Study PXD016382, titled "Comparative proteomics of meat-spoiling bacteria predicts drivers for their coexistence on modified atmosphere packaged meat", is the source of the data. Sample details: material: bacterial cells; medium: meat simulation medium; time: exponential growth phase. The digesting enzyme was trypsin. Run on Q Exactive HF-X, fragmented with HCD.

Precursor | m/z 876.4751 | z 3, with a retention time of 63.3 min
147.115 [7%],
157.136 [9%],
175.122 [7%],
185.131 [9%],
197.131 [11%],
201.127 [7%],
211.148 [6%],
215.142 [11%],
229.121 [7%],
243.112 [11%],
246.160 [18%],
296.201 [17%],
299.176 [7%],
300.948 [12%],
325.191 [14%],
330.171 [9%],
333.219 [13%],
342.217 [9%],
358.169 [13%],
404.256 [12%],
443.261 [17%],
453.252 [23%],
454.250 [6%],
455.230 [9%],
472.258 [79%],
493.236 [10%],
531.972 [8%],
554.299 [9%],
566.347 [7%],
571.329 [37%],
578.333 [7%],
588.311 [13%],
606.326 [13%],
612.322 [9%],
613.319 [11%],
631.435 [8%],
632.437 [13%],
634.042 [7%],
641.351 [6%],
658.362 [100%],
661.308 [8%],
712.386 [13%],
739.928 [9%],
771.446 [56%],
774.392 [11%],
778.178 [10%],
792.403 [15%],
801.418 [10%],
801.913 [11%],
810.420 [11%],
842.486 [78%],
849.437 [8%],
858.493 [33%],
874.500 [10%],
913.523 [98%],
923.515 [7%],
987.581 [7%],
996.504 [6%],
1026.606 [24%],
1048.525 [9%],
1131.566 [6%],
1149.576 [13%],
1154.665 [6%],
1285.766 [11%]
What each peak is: {"175.12": "y1", "246.16": "y2", "472.26": "y4", "571.33": "y5", "658.36": "y6", "771.45": "y7", "842.49": "y8", "913.52": "y9", "1026.61": "y10", "1154.67": "y11", "739.93": "y14²⁺", "215.14": "b2", "443.26": "b4", "606.33": "b5", "792.40": "b6", "1048.53": "b9", "1149.58": "b10", "454.25": "y4-H2O", "455.23": "y4-NH3", "554.30": "y5-NH3", "197.13": "b2-H2O", "296.20": "b3-H2O", "588.31": "b5-H2O", "774.39": "b6-H2O", "1131.57": "b10-H2O", "157.14": "int(LA-CO)", "185.13": "int(LA)", "201.13": "int(TV)", "211.15": "int(PL)", "229.12": "int(VE)", "243.11": "int(NQ)", "325.19": "int(PLN)", "330.17": "int(TVE)", "453.25": "int(PLNQ)", "493.24": "int(TVEY)"}
Candidate sequences:
* ITVEYWGAQTPLNQLAAISVPEAR 0.99
Modified residues: none; Elemental formula: C119H187N31O36; Calculated mass: 2626.3755 Da; Error: +10.6 ppm; Explained intensity: 73%; From protein: Ribosome-recycling factor (frr, A0A1D2L3J1); Position in protein: 40-63; Order not fixed by the main ion series: I1-T2, V3-E4, G7-Q9, P11-N13, P21-E22